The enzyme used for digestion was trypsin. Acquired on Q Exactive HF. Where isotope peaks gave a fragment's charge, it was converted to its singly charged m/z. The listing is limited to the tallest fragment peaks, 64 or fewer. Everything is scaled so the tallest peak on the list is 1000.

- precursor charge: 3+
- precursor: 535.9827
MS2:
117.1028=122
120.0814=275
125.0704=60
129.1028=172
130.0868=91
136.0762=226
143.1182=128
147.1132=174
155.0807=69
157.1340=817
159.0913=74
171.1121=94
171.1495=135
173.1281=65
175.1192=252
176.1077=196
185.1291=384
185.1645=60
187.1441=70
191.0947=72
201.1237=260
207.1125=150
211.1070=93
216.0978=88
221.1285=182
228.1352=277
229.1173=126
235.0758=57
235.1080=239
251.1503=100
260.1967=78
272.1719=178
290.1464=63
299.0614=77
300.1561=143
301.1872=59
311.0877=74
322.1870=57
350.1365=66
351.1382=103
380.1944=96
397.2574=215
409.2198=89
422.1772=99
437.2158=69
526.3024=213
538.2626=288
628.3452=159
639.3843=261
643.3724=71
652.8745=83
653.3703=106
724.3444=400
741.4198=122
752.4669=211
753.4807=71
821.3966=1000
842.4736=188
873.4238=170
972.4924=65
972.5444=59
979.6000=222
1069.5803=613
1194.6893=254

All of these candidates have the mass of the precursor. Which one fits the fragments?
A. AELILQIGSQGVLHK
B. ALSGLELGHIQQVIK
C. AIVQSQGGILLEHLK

Choice C (AIVQSQGGILLEHLK).

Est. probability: 0.99
Peak identities:
y1-H2O	129.1028
y1-NH3	130.0868
y1	147.1132
a2	157.1340
b2	185.1291
internal GGI	228.1352
y2	260.1967
internal LEH	380.1944
y3	397.2574
y4	526.3024
y5	639.3843
y12-H2O++	652.8745
y12-NH3++	653.3703
y6	752.4669
y9	979.6000
y11	1194.6893